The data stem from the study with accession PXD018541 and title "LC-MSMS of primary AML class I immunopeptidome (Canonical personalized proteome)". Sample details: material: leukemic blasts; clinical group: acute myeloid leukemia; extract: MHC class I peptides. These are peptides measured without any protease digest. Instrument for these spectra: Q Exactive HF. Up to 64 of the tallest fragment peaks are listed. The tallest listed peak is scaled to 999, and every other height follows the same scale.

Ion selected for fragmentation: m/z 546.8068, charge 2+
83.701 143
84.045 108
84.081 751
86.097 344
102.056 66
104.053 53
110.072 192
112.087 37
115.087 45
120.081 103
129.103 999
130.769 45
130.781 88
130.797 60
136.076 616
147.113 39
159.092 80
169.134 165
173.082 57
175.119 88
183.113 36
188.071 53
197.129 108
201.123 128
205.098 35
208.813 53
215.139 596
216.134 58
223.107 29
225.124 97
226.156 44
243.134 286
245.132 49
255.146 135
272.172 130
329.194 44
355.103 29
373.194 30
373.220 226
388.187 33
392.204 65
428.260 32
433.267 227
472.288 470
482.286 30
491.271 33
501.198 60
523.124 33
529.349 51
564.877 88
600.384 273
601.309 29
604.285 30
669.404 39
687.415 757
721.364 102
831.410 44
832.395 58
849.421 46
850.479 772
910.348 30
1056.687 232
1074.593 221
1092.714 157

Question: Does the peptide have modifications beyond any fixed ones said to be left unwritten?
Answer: No, none to report.

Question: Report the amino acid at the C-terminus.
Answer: It is arginine (R).

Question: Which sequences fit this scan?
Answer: ELYSKVTPR [0.99]

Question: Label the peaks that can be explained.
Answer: y1 (175.12) | y2 (272.17) | y3 (373.22) | y4 (472.29) | y5 (600.38) | y6 (687.42) | y7 (850.48) | y8 2+ (482.29) | b2 (243.13) | y2-NH3 (255.15) | y6-H2O (669.40) | b2-H2O (225.12) | b3-H2O (388.19) | a1 (102.06) | a2 (215.14) | internal VT-H2O (183.11) | internal VT (201.12) | internal SK (216.13) | imm E-H2O (84.05) | imm K-NH3 (84.08) | imm L/I (86.10) | imm R-NH3 (112.09) | imm Y (136.08)

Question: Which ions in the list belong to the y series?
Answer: y1, y2, y3, y4, y5, y6, y7 and y8.